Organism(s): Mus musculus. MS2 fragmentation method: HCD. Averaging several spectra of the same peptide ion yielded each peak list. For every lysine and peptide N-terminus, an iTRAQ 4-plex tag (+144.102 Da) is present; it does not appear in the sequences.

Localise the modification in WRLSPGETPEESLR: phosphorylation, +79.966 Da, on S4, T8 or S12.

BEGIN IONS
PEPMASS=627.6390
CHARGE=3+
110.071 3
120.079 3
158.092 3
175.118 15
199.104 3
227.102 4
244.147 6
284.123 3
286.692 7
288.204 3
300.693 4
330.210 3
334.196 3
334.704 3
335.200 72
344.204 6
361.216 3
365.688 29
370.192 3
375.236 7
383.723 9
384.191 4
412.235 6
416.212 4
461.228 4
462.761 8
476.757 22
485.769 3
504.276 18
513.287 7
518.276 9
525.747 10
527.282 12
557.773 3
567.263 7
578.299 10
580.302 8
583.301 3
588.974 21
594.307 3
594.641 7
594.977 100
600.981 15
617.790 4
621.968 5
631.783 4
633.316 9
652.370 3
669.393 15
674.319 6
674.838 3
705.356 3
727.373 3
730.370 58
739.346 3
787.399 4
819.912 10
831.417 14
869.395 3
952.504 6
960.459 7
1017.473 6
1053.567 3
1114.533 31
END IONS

S4 carries the modification: WRLS(+79.97)PGETPEESLR. A fit to b7^2 at 525.747, y7 at 831.417 and y10 at 1114.533 is obtained with S4 and not with T8. Supporting ion data: y6^2 at 365.688, y6 at 730.370 and y10 at 1114.533. Fit: S4, not S12.

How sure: 0.99
Identified fragments:
- 158.092: y1-NH3
- 175.118: y1
- 199.104: int. TP
- 227.102: int. PE
- 244.147: b2^2
- 284.123: int. PGE
- 288.204: y2
- 300.693: b3^2
- 335.200: b4-H3PO4^2
- 365.688: y6^2
- 375.236: y3
- 383.723: b5-H3PO4^2
- 384.191: b4^2
- 412.235: b6-H3PO4^2
- 416.212: y7^2
- 461.228: b6^2
- 476.757: b7-H3PO4^2
- 504.276: y4
- 525.747: b7^2
- 527.282: b8-H3PO4^2
- 557.773: y10^2
- 567.263: b8-H2O^2
- 594.977: prec-H3PO4^3
- 633.316: y5
- 669.393: b4-H3PO4
- 730.370: y6
- 831.417: y7
- 952.504: b7-H3PO4
- 960.459: y8
- 1017.473: y9
- 1114.533: y10